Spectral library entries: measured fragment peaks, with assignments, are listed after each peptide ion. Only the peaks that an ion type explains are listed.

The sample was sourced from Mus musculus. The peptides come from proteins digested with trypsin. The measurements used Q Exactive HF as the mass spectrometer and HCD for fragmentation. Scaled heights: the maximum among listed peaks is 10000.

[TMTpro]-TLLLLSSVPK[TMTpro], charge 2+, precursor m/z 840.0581
406.264;1492 (b1)
519.350;1584 (b2)
548.375;10000 (y2)
632.433;4937 (b3)
745.521;1219 (b4)
858.600;3936 (b5)
1014.660;1744 (b7-H2O)
1113.729;1342 (b8-H2O)
Chance of being right: 0.99

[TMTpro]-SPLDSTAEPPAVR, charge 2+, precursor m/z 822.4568
158.093;150 (y1-NH3)
169.098;270 (internal-PA)
175.120;1708 (y1)
266.152;520 (internal-PPA)
268.166;108 (internal-PAV)
305.216;604 (cleaved tag)
326.173;557 (internal-PLD)
364.253;896 (a1)
365.220;596 (internal-PPAV)
392.248;3062 (b1)
425.253;149 (y4-NH3)
442.280;172 (y4)
522.307;2136 (y5-NH3)
539.333;10000 (y5)
602.388;391 (b3)
668.377;169 (y6)
717.415;1306 (b4)
739.414;318 (y7)
804.447;116 (b5)
813.450;103 (precursor-H2O++)
840.463;293 (y8)
887.486;159 (b6-H2O)
905.494;419 (b6)
927.495;5166 (y9)
958.523;267 (b7-H2O)
976.534;373 (b7)
1042.523;731 (y10)
1077.579;152 (a8)
1105.576;1281 (b8)
1252.661;2499 (y12)
Chance of being right: 0.99

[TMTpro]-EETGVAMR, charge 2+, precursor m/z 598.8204
104.054;1124 (M immonium)
112.088;1214 (R-NH3 immonium)
157.109;367 (y1-H2O)
158.093;2253 (y1-NH3)
175.120;10000 (y1)
228.135;213 (internal-GVA)
258.146;383 (internal-TGV)
288.120;226 (internal-ETG)
289.134;2067 (y2-NH3)
305.215;568 (cleaved tag)
306.160;854 (y2)
360.172;1497 (y3-NH3)
377.197;1012 (y3)
387.189;201 (internal-ETGV)
434.259;1294 (b1)
459.240;212 (y4-NH3)
476.267;350 (y4)
533.290;1424 (y5)
563.304;859 (b2)
589.817;219 (precursor-H2O++)
590.312;583 (precursor-NH3++)
617.309;198 (y6-NH3)
634.338;4747 (y6)
664.351;906 (b3)
721.374;5389 (b4)
745.370;523 (y7-H2O)
763.381;3901 (y7)
792.449;1343 (a5)
820.443;3136 (b5)
891.480;2869 (b6)
Chance of being right: 0.99